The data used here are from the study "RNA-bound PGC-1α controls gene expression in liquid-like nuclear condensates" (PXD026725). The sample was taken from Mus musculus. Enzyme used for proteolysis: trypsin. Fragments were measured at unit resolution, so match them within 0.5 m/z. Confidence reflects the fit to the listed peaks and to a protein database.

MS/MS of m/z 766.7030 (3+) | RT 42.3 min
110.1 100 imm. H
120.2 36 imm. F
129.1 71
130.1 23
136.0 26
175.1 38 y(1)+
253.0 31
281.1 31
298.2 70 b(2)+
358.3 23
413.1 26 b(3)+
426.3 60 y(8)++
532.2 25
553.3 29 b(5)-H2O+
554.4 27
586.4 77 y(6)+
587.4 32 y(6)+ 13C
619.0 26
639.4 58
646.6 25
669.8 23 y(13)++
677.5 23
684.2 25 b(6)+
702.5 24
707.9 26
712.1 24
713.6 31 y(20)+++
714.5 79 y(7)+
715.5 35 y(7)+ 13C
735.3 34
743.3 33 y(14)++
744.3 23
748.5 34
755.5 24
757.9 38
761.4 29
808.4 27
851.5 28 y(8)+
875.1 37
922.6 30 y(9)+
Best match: C[Carbamidomethyl]HDGTLEFTSIDAHKGVAPSR
Conf.: 99%
Modified residues: carbamidomethylation on C1; Elemental formula: C97H152N30O33S; Theoretical neutral mass: 2297.0859 Da; Precursor error: +0.6 ppm; Cleavages seen: 11 of 20; Source protein: Serine/threonine-protein kinase VRK1 (Vrk1, Q80X41); Residues: 220-240; Measured neutral mass: 2297.087 Da; Stretches of unproven order: G4-L6, T9-D12, G16-S20